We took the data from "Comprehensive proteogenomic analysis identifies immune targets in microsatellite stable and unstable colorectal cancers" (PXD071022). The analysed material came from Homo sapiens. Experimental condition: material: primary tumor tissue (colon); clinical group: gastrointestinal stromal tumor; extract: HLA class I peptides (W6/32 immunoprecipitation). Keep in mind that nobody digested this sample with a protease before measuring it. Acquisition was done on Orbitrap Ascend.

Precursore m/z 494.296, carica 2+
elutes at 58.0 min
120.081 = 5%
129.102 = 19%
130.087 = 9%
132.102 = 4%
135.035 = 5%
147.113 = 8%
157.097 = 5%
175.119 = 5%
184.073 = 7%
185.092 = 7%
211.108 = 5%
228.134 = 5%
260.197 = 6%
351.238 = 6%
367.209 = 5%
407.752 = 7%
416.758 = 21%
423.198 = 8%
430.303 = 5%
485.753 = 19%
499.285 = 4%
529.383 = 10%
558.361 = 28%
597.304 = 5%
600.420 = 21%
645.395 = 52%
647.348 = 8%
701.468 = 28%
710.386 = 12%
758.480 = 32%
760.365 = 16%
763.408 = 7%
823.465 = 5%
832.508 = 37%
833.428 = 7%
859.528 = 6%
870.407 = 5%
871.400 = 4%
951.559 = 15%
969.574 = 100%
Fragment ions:
- 129.102: y1-H2O
- 130.087: y1-NH3
- 147.113: y1
- 260.197: y2
- 430.303: y4
- 558.361: y6
- 597.304: b7-H2O
- 645.395: y7
- 710.386: b8-H2O
- 758.480: y8
- 823.465: b9-H2O
- 859.528: y9
Plausible peptides: {"QTLSGAGLLK": "99%"}
Mods: none | Chemical formula: C43H78N12O14 | Calculated mass: 986.5760 Da | Intensity explained: 33% | Backbone bonds with an ion: 7 of 9 | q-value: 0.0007 | Protein match: Sorting nexin-1 (SNX1, Q13596) | Protein positions: 277-286 | Protein's organism: Homo sapiens | Order not shown by the fragments: G5-A6, G7-L8